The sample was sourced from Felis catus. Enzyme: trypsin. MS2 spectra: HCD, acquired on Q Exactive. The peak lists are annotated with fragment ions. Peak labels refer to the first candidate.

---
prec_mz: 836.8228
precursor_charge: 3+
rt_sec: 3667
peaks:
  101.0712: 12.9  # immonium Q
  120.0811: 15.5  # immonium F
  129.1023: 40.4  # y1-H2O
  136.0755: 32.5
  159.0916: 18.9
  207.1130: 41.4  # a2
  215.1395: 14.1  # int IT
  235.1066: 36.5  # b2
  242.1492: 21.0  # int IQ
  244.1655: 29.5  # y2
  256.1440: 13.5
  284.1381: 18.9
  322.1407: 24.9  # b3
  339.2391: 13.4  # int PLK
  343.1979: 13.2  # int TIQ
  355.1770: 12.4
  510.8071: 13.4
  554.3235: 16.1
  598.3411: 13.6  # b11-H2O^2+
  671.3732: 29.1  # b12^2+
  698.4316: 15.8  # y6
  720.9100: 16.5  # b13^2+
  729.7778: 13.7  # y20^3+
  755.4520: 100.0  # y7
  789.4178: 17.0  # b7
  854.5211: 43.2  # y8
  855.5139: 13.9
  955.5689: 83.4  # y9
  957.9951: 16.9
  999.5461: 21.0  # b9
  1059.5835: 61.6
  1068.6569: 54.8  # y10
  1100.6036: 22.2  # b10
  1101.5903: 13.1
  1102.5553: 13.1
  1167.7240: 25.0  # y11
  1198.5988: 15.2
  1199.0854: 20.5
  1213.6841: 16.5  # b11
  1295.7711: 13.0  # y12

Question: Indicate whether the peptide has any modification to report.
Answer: No reportable modification.

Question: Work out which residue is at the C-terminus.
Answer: It is lysine (K).

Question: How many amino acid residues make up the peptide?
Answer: 23 residues.

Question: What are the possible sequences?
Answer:
1) SFSPLKEPITIQVLTVGNALRPK | very high, 99%